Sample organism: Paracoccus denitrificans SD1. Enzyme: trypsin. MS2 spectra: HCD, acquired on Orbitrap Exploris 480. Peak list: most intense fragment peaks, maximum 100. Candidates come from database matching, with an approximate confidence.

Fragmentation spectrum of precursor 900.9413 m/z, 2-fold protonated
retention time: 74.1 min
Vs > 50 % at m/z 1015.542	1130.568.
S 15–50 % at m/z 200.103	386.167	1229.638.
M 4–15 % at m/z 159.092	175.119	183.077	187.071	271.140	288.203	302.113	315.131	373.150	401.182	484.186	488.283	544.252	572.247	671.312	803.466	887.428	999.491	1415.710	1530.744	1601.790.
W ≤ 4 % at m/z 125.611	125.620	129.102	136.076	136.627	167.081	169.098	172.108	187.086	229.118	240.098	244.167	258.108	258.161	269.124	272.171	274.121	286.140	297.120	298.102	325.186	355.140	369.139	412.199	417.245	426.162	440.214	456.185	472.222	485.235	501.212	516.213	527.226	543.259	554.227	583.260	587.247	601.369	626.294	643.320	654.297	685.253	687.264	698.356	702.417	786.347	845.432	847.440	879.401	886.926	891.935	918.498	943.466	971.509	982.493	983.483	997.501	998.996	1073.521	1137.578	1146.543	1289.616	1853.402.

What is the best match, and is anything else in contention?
{"AQADWVDPDTTIAELR": 0.99}

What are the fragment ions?
* 1015.54 = y9
* 1130.57 = y10
* 200.10 = b2
* 1229.64 = y11
* 386.17 = b4
* 1415.71 = y12
* 1601.79 = y14
* 572.25 = b5
* 803.47 = y7
* 373.15 = internal ADW
* 159.09 = immonium W
* 183.08 = b2-NH3
* 1530.74 = y13
* 271.14 = b3
* 544.25 = a5
* 175.12 = y1
* 315.13 = internal QAD
* 671.31 = b6
* 302.11 = internal DW
* 288.20 = y2
* 401.18 = internal DWV
* 488.28 = y4
* 187.07 = internal AD
* 417.25 = y3
* 472.22 = internal ADWV
* 918.50 = y8
* 601.37 = y5
* 369.14 = b4-NH3
* 501.21 = internal QADW
* 702.42 = y6
* 786.35 = b7
* 891.94 = p-H2O++
* 172.11 = a2
* 516.21 = internal DWVD
* 643.32 = a6
* 274.12 = internal DW-CO

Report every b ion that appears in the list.
b2, b3, b4, b5, b6 and b7.